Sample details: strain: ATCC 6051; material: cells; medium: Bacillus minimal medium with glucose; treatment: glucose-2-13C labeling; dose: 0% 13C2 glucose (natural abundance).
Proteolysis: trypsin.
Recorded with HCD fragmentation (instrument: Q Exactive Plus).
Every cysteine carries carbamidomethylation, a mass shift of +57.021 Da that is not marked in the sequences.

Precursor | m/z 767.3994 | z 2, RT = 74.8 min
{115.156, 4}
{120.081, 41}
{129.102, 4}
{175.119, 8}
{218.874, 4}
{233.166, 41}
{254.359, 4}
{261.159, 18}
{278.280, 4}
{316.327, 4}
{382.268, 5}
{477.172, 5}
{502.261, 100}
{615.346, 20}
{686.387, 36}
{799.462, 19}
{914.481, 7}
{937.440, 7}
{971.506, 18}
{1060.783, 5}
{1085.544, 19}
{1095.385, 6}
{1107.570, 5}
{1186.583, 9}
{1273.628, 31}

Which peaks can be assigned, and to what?
120.081 immonium F | 175.119 y1 | 233.166 a2 | 261.159 b2 | 502.261 y4 | 615.346 y5 | 686.387 y6 | 799.462 y7 | 914.481 y8 | 971.506 y9 | 1085.544 y10 | 1186.583 y11 | 1273.628 y12

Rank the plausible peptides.
FISTNGDIAIPTER
How sure: firm, 99%

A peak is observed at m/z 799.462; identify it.
m/z 799.462 corresponds to y7, i.e. the last 7 residues (IAIPTER), charge 1+.

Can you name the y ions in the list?
y1, y4, y5, y6, y7, y8, y9, y10, y11 and y12.

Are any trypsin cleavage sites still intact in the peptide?
None were missed.

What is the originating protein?
5'-nucleotidase YutF (yutF, O32125, Bacillus subtilis), residues 142 to 155.